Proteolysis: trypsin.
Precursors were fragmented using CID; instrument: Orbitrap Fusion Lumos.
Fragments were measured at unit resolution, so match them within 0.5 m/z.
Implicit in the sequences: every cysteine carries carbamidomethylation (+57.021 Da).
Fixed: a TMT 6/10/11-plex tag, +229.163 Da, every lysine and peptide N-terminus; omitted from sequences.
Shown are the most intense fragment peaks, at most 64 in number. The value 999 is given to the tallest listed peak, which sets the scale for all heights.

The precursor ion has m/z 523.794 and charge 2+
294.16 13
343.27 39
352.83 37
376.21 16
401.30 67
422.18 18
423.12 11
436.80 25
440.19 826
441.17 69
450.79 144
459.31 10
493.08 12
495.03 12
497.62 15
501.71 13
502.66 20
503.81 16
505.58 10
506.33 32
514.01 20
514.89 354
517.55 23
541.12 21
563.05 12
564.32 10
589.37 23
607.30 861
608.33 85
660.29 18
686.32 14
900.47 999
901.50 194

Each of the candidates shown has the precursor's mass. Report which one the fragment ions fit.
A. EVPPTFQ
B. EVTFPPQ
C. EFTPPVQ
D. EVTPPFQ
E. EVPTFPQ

Answer: C (EFTPPVQ).

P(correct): 98%
Matched peaks:
343.27: y3
440.19: y4
441.17: y4 M+1
506.33: b2
514.89: precursor-18^2
541.12: y5
589.37: b3-18
607.30: b3
608.33: b3 M+1
900.47: b6
901.50: b6 M+1